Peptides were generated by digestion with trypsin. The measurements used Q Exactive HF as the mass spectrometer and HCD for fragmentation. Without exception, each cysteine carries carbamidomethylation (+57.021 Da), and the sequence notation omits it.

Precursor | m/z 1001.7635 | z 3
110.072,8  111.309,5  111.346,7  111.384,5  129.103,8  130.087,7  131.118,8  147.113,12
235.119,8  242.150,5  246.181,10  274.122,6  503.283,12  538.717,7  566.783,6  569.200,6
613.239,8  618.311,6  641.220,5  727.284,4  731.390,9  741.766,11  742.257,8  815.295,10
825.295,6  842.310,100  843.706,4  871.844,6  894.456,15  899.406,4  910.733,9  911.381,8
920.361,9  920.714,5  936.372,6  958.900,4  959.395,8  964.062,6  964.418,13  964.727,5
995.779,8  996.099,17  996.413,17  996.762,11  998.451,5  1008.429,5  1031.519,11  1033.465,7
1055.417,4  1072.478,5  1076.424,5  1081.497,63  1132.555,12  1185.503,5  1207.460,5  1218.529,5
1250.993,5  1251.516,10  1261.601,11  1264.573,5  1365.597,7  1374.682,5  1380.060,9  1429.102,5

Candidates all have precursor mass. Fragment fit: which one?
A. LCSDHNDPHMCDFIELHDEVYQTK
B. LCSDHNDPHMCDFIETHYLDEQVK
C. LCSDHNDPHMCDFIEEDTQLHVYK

The answer is B, LCSDHNDPHMCDFIETHYLDEQVK. The b and y ions that match come to 21 for A, 29 for B and 21 for C.

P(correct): 99%
Identified fragments:
mz,ion
842.31,b7
1081.50,y17++
996.10,precursor-NH3+++
894.46,y7
964.42,y15++
503.28,y4
147.11,y1
1132.56,y9
1261.60,y10
1031.52,y8
741.77,b12++
815.30,b13++
246.18,y2
731.39,y6
129.10,y1-H2O
110.07,imm(H)
235.12,int(PH)
613.24,b5
1365.60,y22++
538.72,b9++
130.09,y1-NH3
274.12,b2
618.31,y5
825.30,b7-NH3
871.84,b14++
936.37,b15++
566.78,y9++
964.06,y23+++
1076.42,b9
641.22,int(PHMCD)
1250.99,b20++
1072.48,y17-H2O++
1429.10,b23++
1374.68,y11
1264.57,y20++
1207.46,b10
727.28,b6
1055.42,b17++